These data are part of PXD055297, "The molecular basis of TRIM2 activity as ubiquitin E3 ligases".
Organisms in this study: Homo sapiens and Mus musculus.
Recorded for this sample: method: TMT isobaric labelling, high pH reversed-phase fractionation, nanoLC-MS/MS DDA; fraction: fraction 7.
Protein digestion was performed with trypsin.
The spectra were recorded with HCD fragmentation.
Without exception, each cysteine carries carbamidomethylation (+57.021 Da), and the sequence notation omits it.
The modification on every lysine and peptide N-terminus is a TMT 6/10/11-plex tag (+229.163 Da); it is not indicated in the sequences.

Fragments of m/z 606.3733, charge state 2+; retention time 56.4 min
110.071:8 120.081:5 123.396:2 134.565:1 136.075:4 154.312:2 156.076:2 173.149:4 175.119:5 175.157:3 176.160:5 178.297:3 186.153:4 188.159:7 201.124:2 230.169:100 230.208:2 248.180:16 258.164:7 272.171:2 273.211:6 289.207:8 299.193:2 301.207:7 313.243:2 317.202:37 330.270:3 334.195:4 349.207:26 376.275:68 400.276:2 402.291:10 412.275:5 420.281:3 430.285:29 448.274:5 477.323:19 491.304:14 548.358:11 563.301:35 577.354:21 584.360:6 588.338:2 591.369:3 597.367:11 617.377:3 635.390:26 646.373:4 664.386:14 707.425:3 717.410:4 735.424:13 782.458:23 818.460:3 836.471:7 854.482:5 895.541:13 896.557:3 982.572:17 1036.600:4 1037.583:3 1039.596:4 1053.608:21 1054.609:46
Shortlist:
  SLFSATK (99%)
Modifications: only the fixed ones | Elemental formula: C50[13C]8H96N10[15N]2O15 | Calculated mass: 1210.7327 Da | Explained intensity: 60% | Bond coverage: 6 of 6 | Precursor neutral mass: 1210.732 Da | Order not shown by the fragments: none
Fragment annotation: 376.275 y1 +K | 477.323 y2 +T | 548.358 y3 +A | 635.390 y4 +S | 782.458 y5 +F | 895.541 y6 +L | 448.274 y6++ | 317.202 b1 +S | 430.285 b2 +L | 577.354 b3 +F | 664.386 b4 +S | 735.424 b5 +A | 836.471 b6 +T | 617.377 y4-H2O | 412.275 b2-H2O | 646.373 b4-H2O | 717.410 b5-H2O | 818.460 b6-H2O | 289.207 a1 | 402.291 a2 | 707.425 a5 | 597.367 p-H2O++ | 120.081 immonium F | 230.169 cleaved tag